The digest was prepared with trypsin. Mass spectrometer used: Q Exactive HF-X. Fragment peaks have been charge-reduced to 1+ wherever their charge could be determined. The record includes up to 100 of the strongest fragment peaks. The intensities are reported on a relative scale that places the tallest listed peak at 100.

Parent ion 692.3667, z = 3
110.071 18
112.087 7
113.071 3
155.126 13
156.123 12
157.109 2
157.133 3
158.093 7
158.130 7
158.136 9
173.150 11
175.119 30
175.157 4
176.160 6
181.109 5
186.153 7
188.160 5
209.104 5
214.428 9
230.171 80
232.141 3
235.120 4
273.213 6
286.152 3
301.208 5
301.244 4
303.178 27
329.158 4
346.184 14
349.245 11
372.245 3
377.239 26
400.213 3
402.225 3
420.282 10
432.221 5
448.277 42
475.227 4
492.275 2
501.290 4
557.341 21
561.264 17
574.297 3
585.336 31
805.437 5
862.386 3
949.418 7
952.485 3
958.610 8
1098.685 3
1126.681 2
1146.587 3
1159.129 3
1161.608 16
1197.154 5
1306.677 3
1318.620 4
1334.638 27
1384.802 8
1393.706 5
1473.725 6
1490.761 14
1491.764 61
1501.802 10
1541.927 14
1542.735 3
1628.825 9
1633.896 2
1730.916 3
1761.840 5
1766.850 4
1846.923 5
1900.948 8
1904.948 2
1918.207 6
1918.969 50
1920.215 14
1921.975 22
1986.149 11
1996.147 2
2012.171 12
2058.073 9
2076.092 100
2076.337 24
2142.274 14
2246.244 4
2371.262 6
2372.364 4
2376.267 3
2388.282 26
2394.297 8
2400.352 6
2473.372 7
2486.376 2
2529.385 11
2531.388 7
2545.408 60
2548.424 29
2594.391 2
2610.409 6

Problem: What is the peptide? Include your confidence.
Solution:
* (+229.16)-FAHPSK(+229.16)SC(+57.02)QVENGR - 99%

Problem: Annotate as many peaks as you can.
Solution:
ion	m/z
whole tag	230.17
b2	448.28
b3	585.34
y1	175.12
b1	377.24
a3	557.34
imm. H	110.07
y11	1490.76
y3	346.18
a1	349.25
b9	1501.80
a2	420.28
y1-NH3	158.09
y8	949.42
imm. R-NH3	112.09
y11-NH3	1473.73
y10	1393.71
y4	475.23
y3-NH3	329.16
y7	862.39
y2	232.14
a6	1098.69
y5	574.30
y9	1306.68
b6	1126.68
y1-H2O	157.11

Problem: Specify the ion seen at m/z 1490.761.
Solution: The signal at m/z 1490.761 is annotated y11: the last 11 residues (PSKSCQVENGR), charge 1+.

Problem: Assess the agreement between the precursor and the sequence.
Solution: Error -0.1 ppm vs. calculated m/z 692.3667.

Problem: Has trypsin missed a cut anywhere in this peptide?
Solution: The count is 1, after K6.

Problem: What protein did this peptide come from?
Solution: Muscleblind-like protein 1 (MBNL1, Q9NR56), residues 36 to 49.